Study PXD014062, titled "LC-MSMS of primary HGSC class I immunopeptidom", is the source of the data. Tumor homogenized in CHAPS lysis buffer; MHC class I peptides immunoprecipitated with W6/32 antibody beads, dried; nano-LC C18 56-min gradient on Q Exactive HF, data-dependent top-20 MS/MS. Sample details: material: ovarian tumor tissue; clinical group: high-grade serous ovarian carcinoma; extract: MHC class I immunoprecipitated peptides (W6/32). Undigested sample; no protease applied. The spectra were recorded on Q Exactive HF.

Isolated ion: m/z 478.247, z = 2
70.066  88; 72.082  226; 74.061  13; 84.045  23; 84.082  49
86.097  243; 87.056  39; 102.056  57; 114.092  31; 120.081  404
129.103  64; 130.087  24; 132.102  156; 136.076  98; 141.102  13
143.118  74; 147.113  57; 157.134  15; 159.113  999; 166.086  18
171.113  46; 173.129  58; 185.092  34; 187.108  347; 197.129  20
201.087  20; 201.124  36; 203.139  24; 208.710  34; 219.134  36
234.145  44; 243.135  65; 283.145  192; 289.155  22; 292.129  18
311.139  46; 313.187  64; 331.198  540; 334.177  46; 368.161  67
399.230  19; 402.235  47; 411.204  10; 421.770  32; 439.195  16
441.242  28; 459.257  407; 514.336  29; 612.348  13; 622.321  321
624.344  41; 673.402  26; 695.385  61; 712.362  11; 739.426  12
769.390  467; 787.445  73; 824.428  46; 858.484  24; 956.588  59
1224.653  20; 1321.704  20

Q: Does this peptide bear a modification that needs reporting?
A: No, there is none to report.

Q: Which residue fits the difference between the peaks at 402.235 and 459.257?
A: The interval measures 57.022 and matches glycine (G), residue mass 57.021.

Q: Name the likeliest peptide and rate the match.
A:
#1 SVFYGAPSK: firm

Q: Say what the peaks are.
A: 70.066 immonium P | 72.082 immonium V | 84.082 immonium K-NH3 | 120.081 immonium F | 129.103 y1-H2O | 130.087 y1-NH3 | 136.076 immonium Y | 147.113 y1 | 159.113 a2 | 185.092 int. PS | 187.108 b2 | 234.145 y2 | 283.145 int. FY-CO | 292.129 int. YGA | 311.139 int. FY | 313.187 y3-H2O | 331.198 y3 | 334.177 b3 | 368.161 int. FYG | 402.235 y4 | 441.242 y5-H2O | 459.257 y5 | 622.321 y6 | 769.390 y7

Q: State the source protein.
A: Complement C4-A (C4A, P0C0L4), residues 1567 to 1575; it is shared, with other genes numbering 1.

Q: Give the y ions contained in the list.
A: y1, y2, y3, y4, y5, y6 and y7.